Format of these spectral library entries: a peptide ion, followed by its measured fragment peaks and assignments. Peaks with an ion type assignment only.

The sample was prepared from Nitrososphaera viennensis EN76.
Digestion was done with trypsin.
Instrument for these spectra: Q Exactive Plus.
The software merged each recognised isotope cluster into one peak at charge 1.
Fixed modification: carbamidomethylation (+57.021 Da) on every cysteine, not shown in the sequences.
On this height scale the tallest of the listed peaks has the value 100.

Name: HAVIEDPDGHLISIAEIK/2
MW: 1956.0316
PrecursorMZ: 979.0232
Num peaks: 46
147.112 6 y1
181.109 22 a2
209.103 100 b2
260.197 15 y2
290.161 35 b3-H2O
308.172 63 b3
358.160 2 IED internal
371.229 4 y3-H2O
389.241 2 y3
393.261 6 a4
401.200 2 SIAE internal
421.256 30 b4
460.278 14 y4
520.253 2 PDGHL internal
522.307 1 a5
550.297 16 b5
573.361 4 y5
633.338 1 PDGHLI internal
646.857 1 y12++
647.314 2 b6-H2O
660.394 21 y6
665.325 55 b6
683.841 5 b13-H2O++
773.478 5 y7
784.899 3 b15++
877.401 8 b8
886.559 7 y8
934.421 1 b9
970.016 2 precursor-H2O++
1071.484 8 b10
1080.635 13 y10
1184.573 15 b11
1195.673 1 y11
1292.724 73 y12
1297.657 12 b12
1384.686 6 b13
1390.704 4 y13-NH3
1407.756 20 y13
1479.760 10 b14-H2O
1497.781 1 b14
1518.773 4 y14-H2O
1536.811 20 y14
1649.868 24 y15
1697.856 26 b16
1748.936 13 y16
1957.043 70 precursor
Estimated probability: 99%